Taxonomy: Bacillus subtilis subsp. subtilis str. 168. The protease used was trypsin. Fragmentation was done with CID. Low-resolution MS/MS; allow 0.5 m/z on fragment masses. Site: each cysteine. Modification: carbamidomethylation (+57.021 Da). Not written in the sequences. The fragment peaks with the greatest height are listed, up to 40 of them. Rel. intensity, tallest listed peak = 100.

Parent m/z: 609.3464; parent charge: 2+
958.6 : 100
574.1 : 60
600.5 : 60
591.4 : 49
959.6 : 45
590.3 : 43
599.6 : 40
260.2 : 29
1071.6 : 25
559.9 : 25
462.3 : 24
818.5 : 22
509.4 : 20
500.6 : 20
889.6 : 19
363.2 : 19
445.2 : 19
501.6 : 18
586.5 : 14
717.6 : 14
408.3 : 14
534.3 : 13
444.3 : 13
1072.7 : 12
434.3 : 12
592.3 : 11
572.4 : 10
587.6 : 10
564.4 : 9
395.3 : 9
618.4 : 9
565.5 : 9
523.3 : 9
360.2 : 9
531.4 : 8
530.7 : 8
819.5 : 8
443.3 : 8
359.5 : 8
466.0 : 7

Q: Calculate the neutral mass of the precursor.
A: 1216.678 Da, from (m/z − 1.00728) × 2.

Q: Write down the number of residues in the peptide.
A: A total of 11 residues.

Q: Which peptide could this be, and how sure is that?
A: VTQATVSRDIK
Assignment confidence: near certain, 99%

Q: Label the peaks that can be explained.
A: y2 260.2; y6^2+ 359.5; y8^2+ 445.2; y9^2+ 509.4; y4 531.4; y10^2+ 559.9; a6 572.4; y5 618.4; y6 717.6; y7 818.5; y7 isotope 819.5; y8 889.6; b9 958.6; b9 isotope 959.6; b10 1071.6; b10 isotope 1072.7

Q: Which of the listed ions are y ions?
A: y2, y4, y5, y6, y7, y8, y9 and y10.

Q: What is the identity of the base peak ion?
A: m/z 958.6 = b9; the first 9 residues (VTQATVSRD), charge 1+.

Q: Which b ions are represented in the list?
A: b9 and b10.